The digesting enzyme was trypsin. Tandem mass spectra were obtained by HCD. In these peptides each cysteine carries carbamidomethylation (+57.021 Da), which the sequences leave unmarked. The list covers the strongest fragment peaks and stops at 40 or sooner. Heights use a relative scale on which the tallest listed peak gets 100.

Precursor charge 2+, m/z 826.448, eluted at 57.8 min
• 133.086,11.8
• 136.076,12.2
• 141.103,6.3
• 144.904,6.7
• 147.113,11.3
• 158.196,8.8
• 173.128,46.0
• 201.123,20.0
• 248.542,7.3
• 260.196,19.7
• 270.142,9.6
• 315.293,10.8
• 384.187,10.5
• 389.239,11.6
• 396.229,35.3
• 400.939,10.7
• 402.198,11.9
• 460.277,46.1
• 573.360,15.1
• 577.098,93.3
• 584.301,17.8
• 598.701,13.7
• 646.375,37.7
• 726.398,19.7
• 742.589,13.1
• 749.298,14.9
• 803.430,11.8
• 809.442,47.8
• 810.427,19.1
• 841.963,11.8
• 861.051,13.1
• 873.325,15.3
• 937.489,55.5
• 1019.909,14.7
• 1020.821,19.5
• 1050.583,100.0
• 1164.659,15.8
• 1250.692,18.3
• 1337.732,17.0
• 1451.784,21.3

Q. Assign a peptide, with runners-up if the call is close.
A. TVNSSILQYGLESLK
Estimated probability: 0.98

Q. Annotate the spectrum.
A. Imm-Y (136.076) | y1 (147.113) | a2 (173.128) | b2 (201.123) | y2 (260.196) | b4-H2O (384.187) | b4 (402.198) | b6-H2O (584.301) | y6 (646.375) | y13^2+ (726.398) | y7 (809.442) | y8 (937.489) | y9 (1050.583) | y11 (1250.692) | y12 (1337.732) | y13 (1451.784)